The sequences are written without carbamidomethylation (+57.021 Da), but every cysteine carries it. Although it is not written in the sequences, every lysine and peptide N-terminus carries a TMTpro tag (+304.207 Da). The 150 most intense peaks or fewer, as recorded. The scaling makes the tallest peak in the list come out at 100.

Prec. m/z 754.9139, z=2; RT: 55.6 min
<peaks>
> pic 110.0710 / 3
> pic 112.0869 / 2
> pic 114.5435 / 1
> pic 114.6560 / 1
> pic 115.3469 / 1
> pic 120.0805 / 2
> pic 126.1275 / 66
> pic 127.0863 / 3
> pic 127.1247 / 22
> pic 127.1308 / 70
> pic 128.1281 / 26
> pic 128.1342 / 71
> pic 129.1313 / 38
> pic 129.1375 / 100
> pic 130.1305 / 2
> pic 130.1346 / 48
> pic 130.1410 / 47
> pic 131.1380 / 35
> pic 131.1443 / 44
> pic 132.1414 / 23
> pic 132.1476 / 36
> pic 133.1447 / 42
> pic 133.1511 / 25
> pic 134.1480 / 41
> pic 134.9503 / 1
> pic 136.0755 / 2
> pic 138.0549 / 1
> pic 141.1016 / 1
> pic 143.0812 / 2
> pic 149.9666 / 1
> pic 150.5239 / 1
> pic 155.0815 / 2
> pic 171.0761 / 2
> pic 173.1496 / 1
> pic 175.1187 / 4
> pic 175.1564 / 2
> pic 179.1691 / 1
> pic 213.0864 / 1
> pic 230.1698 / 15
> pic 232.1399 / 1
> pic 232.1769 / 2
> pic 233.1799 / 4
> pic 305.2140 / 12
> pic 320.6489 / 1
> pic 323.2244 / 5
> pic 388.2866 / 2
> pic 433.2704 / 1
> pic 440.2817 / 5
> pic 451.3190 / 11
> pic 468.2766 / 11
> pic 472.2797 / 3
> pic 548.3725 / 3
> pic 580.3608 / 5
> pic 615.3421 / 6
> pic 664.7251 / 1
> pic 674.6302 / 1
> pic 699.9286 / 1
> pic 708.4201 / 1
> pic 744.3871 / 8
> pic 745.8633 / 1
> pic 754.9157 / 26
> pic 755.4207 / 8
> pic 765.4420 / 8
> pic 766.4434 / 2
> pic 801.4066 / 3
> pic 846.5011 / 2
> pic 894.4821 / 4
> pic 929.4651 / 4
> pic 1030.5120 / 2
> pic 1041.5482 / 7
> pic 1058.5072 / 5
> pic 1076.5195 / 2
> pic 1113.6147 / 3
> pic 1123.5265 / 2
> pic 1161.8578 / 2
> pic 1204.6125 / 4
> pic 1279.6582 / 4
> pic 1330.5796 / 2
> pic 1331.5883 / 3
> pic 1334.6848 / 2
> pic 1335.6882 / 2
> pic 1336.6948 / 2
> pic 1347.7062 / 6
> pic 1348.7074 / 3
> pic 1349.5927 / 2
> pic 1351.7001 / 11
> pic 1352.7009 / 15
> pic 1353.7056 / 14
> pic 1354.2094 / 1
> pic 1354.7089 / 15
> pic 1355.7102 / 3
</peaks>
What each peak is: Imm-F (120.08), reporter (126.13), reporter (127.12), reporter (127.13), reporter (128.13), reporter (128.13), reporter (129.13), reporter (129.14), reporter (130.13), reporter (130.13), reporter (130.14), reporter (131.14), reporter (131.14), reporter (132.14), reporter (132.15), reporter (133.14), reporter (133.15), reporter (134.15), Imm-Y (136.08), intact tag (305.21), a1 (440.28), y1 (451.32), b1 (468.28), y2 (580.36), b2 (615.34), y3 (708.42), b3 (744.39), precursor 2+ (754.92), precursor 2+ M+1 (755.42), y4 (765.44), y4 M+1 (766.44), b4 (801.41), y5 (894.48), b5 (929.47), a6 (1030.51), y6 (1041.55), b6 (1058.51)
Match: YFEGQEK (99%)
Elemental formula: C57[13C]14H107N11[15N]4O20 | Calculated monoisotopic mass: 1507.8168 Da | Precursor error: -2.3 ppm | Intensity explained: 83% | Bond coverage: 6 of 6 | Species: Homo sapiens | Peptide ends: one end was not made by the enzyme | Residues the ladder does not order: none

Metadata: Biological source: Homo sapiens. Proteolysis: trypsin. The spectra come from Orbitrap Exploris 480, and fragmentation was by HCD.